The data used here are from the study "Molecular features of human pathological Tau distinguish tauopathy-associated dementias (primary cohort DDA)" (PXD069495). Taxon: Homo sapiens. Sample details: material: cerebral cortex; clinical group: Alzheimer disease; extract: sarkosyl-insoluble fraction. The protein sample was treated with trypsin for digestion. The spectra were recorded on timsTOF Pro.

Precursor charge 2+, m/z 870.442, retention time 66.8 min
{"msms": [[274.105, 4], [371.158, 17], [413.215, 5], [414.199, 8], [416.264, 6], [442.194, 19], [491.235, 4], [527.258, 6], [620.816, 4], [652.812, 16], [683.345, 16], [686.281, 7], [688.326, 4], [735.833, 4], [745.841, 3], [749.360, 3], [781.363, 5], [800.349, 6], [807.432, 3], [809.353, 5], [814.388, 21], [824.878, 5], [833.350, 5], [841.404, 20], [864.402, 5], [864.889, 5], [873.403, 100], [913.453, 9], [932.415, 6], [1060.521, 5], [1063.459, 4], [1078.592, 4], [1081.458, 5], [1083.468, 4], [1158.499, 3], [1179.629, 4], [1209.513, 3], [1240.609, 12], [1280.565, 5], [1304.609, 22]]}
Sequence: VAEC[Propionamide]STGTLDYILQR (confidence 90%)
Mods: propionamide on C4 | Calculated monoisotopic mass: 1738.8560 Da | Cleavages seen: 4 of 14 | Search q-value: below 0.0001 | Neutral mass: 1738.869 Da | Stretches of unproven order: V1-S5, G7-L9, D10-I12, L13-R15
Peak labels: 416.264 y_3, 807.432 y_6, 1078.592 y_9, 1179.629 y_10